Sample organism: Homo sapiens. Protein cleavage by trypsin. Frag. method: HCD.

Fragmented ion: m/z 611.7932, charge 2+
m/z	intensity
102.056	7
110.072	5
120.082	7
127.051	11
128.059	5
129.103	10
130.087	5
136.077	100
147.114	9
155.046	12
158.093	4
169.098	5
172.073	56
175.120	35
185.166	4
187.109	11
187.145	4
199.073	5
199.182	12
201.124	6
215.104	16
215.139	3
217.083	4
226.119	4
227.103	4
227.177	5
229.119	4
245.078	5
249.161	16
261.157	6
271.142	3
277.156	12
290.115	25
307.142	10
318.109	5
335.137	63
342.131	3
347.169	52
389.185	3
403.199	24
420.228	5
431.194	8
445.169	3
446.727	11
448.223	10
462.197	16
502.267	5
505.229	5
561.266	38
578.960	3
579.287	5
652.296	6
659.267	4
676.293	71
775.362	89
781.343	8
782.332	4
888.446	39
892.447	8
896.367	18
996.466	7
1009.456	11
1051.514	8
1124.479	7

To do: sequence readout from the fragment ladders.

The precursor has m/z 611.7932 and charge 2+, which gives a neutral mass of 1221.572 Da.

y series (read from the C-terminus; start 19.018, water plus a proton):
y1 175.120: +156.102 = R
y3 347.169: +172.049 = a gap, perhaps D + G
y4 462.197: +115.028 = D
y5 561.266: +99.069 = V
y6 676.293: +115.027 = D
y7 775.362: +99.069 = V
y8 888.446: +113.084 = L/I
y9 1051.514: +163.068 = Y
Final y -> MH+: 171.07 = a gap, perhaps G + N

b ions in order from the N-terminus, measured from a proton (1.007):
b2 172.073: +171.066 = a gap, perhaps G + N
b3 335.137: +163.064 = Y
b4 448.223: +113.086 = L/I

From these steps alone: <171.066>YLVDVD<172.049>R. L stands for leucine or isoleucine, which have the same mass.

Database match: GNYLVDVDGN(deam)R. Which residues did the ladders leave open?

- GN: calculated 171.064, observed 171.066
- GN(deam): calculated 172.048, observed 172.049
Calculated mass 1221.563 Da; observed 1221.572 Da.

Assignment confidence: very strong, 99%
Interpreted peaks:
136.077: Imm-Y
155.046: b2-17
158.093: y1-17
172.073: b2
175.120: y1
187.109: VD-28 internal
215.104: VD internal
249.161: YL-28 internal
277.156: YL internal
307.142: a3
318.109: b3-17
335.137: b3
347.169: y3
420.228: a4
431.194: b4-17
445.169: y4-17
448.223: b4
462.197: y4
561.266: y5
659.267: y6-17
676.293: y6
775.362: y7
888.446: y8
1051.514: y9